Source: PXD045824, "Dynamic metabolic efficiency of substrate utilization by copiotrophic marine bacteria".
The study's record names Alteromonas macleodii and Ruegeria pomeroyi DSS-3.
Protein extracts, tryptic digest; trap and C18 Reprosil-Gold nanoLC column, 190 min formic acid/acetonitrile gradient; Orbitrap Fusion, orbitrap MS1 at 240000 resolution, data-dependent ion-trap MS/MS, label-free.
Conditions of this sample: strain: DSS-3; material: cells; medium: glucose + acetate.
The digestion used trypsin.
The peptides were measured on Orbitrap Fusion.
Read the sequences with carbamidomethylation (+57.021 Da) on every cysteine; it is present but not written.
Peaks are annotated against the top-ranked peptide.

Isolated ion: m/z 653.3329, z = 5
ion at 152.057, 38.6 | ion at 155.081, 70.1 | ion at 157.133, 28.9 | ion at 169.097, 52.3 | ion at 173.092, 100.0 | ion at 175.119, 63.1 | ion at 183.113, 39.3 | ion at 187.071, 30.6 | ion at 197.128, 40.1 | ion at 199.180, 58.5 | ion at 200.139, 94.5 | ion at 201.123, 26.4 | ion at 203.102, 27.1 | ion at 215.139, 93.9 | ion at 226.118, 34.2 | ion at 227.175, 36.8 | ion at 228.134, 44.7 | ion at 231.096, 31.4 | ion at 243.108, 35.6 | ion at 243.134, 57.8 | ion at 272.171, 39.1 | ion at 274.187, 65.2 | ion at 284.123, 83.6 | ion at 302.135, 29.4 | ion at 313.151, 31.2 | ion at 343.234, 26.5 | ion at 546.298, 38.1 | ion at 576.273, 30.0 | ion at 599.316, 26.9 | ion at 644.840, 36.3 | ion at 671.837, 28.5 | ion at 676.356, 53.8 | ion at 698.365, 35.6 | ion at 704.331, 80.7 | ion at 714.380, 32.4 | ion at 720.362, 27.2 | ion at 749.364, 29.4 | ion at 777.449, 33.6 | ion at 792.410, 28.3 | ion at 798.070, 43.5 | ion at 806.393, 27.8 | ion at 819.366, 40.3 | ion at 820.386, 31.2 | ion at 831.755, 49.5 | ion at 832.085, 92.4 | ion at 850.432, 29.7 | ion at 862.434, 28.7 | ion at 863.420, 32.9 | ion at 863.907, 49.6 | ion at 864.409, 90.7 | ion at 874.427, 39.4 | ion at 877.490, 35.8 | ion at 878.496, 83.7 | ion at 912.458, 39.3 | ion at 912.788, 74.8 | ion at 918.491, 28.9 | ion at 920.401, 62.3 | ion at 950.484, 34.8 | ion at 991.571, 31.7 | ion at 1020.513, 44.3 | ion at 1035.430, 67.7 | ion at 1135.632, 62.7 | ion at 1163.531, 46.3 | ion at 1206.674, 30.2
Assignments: b2-H2O at 155.081; b2 at 173.092; b3-H2O at 284.123; b3 at 302.135; y5 at 576.273; y6 at 704.331; y19³⁺ at 714.380; y22³⁺ at 798.070; y7 at 819.366; y23³⁺ at 831.755; y23³⁺ iso1 at 832.085; y24³⁺ at 874.427; y25³⁺ at 912.458; y25³⁺ iso1 at 912.788; y8 at 920.401; y9 at 1035.430; y10 at 1163.531
Putative peptide: ATELLNQTGGHLRPALADLQKDTDQGRENT [highly likely, 90%]
Modifications: none | Error: -1.7 ppm | Explained intensity: 33% | Cleavages seen: 13 of 29 | Taxon: Ruegeria pomeroyi